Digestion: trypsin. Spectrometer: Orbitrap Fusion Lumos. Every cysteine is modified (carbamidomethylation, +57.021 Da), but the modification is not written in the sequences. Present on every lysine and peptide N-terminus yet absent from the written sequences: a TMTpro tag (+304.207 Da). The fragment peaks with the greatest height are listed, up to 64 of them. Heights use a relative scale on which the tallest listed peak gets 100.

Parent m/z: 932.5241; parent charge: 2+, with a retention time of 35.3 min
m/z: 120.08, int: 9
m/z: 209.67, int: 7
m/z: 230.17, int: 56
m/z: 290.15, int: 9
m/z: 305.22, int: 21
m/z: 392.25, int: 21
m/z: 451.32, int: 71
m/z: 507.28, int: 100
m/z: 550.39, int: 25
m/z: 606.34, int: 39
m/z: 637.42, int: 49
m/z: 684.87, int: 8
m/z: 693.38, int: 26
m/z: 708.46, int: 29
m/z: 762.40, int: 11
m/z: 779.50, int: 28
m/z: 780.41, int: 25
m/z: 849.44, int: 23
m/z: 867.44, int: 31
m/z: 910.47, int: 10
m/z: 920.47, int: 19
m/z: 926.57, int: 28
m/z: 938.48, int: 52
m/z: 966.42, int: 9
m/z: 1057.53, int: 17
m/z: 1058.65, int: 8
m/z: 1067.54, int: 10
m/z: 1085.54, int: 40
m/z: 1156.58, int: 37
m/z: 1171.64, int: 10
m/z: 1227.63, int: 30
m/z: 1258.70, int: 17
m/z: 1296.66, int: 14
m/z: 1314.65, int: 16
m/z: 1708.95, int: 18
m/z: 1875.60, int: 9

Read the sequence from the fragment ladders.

Precursor m/z = 932.5241, charge = 2+, neutral mass = 1863.034 Da.

y series (read from the C-terminus; start 19.018, water plus a proton):
y1 451.32: +432.30 = K(+304.21)
y2 550.39: +99.07 = V
y3 637.42: +87.03 = S
y4 708.46: +71.04 = A
y5 779.50: +71.04 = A
y6 926.57: +147.07 = F
y(n) 1258.70: +332.13 = a gap of unknown composition
From the final y ion to the full peptide (MH+): 605.34 = a gap of unknown composition

The b ladder begins at 1.007 (a proton) and is read from the N-terminus:
b1 392.25: +391.24 = S with the terminal +304.21
b2 507.28: +115.03 = D
b3 606.34: +99.06 = V
b4 693.38: +87.04 = S
b5 780.41: +87.03 = S
b6 867.44: +87.03 = S
b7 938.48: +71.04 = A
b8 1085.54: +147.06 = F
b9 1156.58: +71.04 = A
b10 1227.63: +71.05 = A
b11 1314.65: +87.02 = S
Subtract the last b ion from the whole peptide (MH+, less water): 531.38 = a gap that could be K(+304.21) + V

The peptide that matches is SDVSSSAFAASVK, with a calculated mass of 1863.023 Da.

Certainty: very high, 99%
Peaks accounted for:
| m/z | ion |
|---|---|
| 120.08 | Imm-F |
| 305.22 | cleaved tag |
| 392.25 | b1 |
| 451.32 | y1 |
| 507.28 | b2 |
| 550.39 | y2 |
| 606.34 | b3 |
| 637.42 | y3 |
| 693.38 | b4 |
| 708.46 | y4 |
| 762.40 | b5-H2O |
| 779.50 | y5 |
| 780.41 | b5 |
| 849.44 | b6-H2O |
| 867.44 | b6 |
| 920.47 | b7-H2O |
| 926.57 | y6 |
| 938.48 | b7 |
| 1067.54 | b8-H2O |
| 1085.54 | b8 |
| 1156.58 | b9 |
| 1227.63 | b10 |
| 1258.70 | y10 |
| 1296.66 | b11-H2O |
| 1314.65 | b11 |